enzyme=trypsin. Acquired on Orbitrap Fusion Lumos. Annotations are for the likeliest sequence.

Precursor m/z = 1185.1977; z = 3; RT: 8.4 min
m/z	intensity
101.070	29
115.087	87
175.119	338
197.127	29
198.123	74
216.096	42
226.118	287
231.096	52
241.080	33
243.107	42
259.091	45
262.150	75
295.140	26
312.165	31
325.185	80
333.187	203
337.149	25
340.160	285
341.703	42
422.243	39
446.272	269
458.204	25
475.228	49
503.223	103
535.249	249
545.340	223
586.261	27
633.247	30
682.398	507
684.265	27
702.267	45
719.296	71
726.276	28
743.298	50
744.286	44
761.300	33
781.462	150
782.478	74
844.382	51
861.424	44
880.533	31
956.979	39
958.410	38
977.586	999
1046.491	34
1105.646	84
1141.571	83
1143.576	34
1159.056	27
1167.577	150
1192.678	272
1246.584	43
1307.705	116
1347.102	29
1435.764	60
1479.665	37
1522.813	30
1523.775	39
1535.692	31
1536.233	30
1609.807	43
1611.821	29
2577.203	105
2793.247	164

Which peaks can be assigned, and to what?
y_1 175.119, y_2 262.150, y_3 333.187, y_4 446.272, y_5 545.340, y_6 682.398, y_6²⁺ 341.703, y_7 781.462, y_8 880.533, y_9 977.586, y_10 1105.646, y_11 1192.678, y_12 1307.705, y_13 1435.764, y_25 2577.203, y_27 2793.247, y_29²⁺ 1535.692, b_2 259.091, b_2-H2O 241.080, b_6-H2O 743.298, b_6-NH3 744.286, a_2 231.096, PV internal 197.127, PQ-CO internal 198.123, SQ internal 216.096, PQ internal 226.118, QN internal 243.107, QPV internal 325.185, PQN internal 340.160, PQNY internal 503.223, PQNYTD internal 719.296, Imm-Q 101.070

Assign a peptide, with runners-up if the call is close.
EEPQNYTDSSSSSTESSQSSQDSQPVVHVIASR, confident, 99%

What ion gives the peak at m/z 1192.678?
The annotation at m/z 1192.678 is y_11, which stands for the last 11 residues (SQPVVHVIASR), charge 1+.

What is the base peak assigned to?
You are looking at y_9 at m/z 977.586, which corresponds to the last 9 residues (PVVHVIASR), charge 1+.